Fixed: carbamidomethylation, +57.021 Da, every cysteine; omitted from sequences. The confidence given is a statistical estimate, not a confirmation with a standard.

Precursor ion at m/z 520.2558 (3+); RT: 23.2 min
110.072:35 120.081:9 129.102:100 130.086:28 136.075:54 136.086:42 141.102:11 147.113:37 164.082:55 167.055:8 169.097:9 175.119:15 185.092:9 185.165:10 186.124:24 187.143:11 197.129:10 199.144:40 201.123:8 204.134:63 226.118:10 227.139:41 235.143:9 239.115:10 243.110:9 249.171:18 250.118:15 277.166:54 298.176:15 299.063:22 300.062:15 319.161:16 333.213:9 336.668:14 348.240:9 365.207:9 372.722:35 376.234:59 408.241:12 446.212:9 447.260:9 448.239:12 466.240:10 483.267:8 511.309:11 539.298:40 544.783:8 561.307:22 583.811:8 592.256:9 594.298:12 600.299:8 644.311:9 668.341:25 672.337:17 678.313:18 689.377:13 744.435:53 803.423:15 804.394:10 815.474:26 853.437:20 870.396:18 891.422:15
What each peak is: 147.113 is y1+, 204.134 is y2+, 319.161 is y3+, 447.260 is y4+, 891.422 is y8+, 446.212 is y8++, 164.082 is b1+, 277.166 is b2+, 376.234 is b3+, 539.298 is b4+, 668.341 is b5+, 870.396 is b7+, 678.313 is b11++, 129.102 is y1-H2O+, 130.086 is y1-NH3+, 186.124 is y2-H2O+, 672.337 is y6-NH3+, 336.668 is y6-NH3++, 136.086 is a1+, 249.171 is a2+, 348.240 is a3+, 243.110 is internal-QN, 110.072 is imm. H, 136.075 is imm. Y
Possible identities:
  [Delta:H(2)C(2)]-HLVYESDQNKDGK (90%)
Modifications: an acetaldehyde adduct on the N-terminus; Precursor mass error: +2.1 ppm; Intensity explained: 56%; Backbone bonds with an ion: 10 of 12; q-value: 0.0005; Species: Homo sapiens; Measured neutral mass: 1557.746 Da

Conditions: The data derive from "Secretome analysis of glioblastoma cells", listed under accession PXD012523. The biological material was derived from Homo sapiens. The study asks which proteins glioblastoma cells secrete under hypoxia in a PERK-dependent way. Conditioned serum-free media from LN308 cells were collected after 72 h under hypoxia or normoxia, with or without the PERK inhibitor GSK2606414, and analysed by label-free shotgun proteomics. Experimental condition: strain: LN308 glioblastoma cell line; material: conditioned medium (secretome); medium: serum-free DMEM; extract: ethanol-precipitated proteins, tryptic digest. The proteins underwent trypsin digestion. Note that the data were acquired on Q Exactive with HCD fragmentation.